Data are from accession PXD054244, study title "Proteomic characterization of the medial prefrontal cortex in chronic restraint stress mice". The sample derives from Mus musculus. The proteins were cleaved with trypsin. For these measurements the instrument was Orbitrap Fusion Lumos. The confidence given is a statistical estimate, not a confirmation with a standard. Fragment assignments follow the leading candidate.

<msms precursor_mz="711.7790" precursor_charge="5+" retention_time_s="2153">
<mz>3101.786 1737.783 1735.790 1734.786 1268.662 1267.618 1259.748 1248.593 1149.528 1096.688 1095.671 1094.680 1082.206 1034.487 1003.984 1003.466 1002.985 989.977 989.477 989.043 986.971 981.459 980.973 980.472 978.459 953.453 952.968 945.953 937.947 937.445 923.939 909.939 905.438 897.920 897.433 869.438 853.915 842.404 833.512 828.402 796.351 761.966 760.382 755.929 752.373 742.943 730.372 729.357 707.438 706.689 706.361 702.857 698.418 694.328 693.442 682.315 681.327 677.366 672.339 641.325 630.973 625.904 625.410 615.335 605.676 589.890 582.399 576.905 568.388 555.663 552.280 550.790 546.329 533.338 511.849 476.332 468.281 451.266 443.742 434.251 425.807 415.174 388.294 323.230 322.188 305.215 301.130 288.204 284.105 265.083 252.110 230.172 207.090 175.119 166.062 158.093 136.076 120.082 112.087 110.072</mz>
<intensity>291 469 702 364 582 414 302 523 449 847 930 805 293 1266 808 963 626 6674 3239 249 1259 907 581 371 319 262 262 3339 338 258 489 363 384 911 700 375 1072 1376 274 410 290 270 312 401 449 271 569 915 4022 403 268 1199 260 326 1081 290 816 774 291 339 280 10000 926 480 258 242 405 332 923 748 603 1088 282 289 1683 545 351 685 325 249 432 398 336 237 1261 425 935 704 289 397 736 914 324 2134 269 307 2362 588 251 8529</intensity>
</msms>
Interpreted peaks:
mz,ion
110.072,imm. H
112.087,imm. R-NH3
120.082,imm. F
136.076,imm. Y
158.093,y(1)-NH3
175.119,y(1)
252.110,int. HN
301.130,int. YH
305.215,intact tag
322.188,y(2)
415.174,int. YHN
425.807,b(2)++
476.332,b(3)++
511.849,b(4)++
552.280,y(4)
555.663,b(9)+++
568.388,b(5)++
625.904,b(6)++
630.973,y(13)+++
681.327,y(5)
707.438,b(7)++
796.351,y(6)
853.915,y(11)++
897.433,y(12)++
937.445,y(13)-NH3++
937.947,y(13)-NH3++ isotope
945.953,y(13)++
1002.985,y(14)++
Hits: {"[TMTpro]-K[TMTpro]LTALDYHNPSGFNC[Carbamidomethyl]K[TMTpro]DETEFR": 0.99}
Modifications: a TMTpro tag on the N-terminus, a TMTpro tag on K1, carbamidomethylation on C15 and a TMTpro tag on K16
Calculated mass: 3553.8445 Da
Precursor mass error: +4.0 ppm
Explained intensity: 49%
Backbone bonds with an ion: 15 of 21
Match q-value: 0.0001
Source protein: RNA transcription, translation and transport factor protein (RTRAF, Q9CQE8)
Residues: 5-26
Species: Mus musculus
Observed mass: 3553.859 Da
Stretches of unproven order: K1-L2, G12-K16, T19-E20
Looks chimeric with: [TMTpro]-YFDRVDENNPEYLR (3+), giving y(2) 288.204, y(3) 451.266, y(5) 677.366, y(9) 1149.528, y(10) 1248.593